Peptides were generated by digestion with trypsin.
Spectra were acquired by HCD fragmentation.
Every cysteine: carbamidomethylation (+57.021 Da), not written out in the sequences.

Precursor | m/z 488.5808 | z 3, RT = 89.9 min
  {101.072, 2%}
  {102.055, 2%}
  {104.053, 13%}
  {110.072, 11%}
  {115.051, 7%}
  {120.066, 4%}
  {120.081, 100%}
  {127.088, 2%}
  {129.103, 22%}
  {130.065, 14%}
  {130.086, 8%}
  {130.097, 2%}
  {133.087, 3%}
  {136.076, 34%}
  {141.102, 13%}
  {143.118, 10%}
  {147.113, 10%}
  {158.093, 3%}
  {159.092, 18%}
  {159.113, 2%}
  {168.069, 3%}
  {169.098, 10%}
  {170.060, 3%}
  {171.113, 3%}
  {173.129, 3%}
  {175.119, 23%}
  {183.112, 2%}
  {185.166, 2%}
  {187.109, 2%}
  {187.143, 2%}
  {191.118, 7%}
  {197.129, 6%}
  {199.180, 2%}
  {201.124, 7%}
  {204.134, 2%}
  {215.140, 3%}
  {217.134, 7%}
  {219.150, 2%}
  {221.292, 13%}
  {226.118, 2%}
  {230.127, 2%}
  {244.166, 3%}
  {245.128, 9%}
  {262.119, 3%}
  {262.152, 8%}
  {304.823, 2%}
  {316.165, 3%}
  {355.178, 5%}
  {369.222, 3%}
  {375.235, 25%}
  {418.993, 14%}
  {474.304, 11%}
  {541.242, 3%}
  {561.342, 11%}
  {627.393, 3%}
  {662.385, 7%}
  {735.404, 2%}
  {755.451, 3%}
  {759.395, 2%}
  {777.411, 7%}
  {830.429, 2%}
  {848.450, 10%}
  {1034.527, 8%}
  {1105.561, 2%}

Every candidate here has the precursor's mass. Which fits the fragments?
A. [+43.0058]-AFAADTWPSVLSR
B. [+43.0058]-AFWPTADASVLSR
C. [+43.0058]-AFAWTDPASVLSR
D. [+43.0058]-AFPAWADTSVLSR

Answer: D ([+43.0058]-AFPAWADTSVLSR).

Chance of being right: 99%
Annotation: 175.119 (y1+); 262.152 (y2+); 375.235 (y3+); 474.304 (y4+); 561.342 (y5+); 662.385 (y6+); 777.411 (y7+); 848.450 (y8+); 1034.527 (y9+); 1105.561 (y10+); 115.051 (b1+); 262.119 (b2+); 158.093 (y1-NH3+); 245.128 (y2-NH3+); 759.395 (y7-H2O+); 141.102 (internal PA-CO); 159.113 (internal SV-CO); 169.098 (internal PA); 173.129 (internal LS-CO); 183.112 (internal LS-H2O); 187.109 (internal SV); 201.124 (internal LS); 316.165 (internal FPA); 355.178 (internal PAW); 541.242 (internal PAWAD); 120.081 (imm(F)); 159.092 (imm(W))